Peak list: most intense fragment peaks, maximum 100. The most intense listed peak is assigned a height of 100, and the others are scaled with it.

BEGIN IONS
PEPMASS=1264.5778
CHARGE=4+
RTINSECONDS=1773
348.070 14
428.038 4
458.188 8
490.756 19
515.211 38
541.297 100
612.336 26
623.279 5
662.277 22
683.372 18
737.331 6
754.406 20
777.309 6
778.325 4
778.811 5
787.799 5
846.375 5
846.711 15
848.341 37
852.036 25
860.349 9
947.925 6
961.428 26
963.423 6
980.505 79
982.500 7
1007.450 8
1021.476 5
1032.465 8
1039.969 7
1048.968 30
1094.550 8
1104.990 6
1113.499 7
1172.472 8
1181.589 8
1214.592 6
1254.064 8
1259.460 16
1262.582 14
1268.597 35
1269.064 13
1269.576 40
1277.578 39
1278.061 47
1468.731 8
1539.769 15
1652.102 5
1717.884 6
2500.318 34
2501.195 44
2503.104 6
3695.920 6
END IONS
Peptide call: no reliable match
Neutral mass: 5054.282 Da

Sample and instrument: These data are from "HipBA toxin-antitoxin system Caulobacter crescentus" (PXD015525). Species of origin: Caulobacter vibrioides NA1000. Digestion: trypsin. Fragmentation: HCD; instrument: Q Exactive.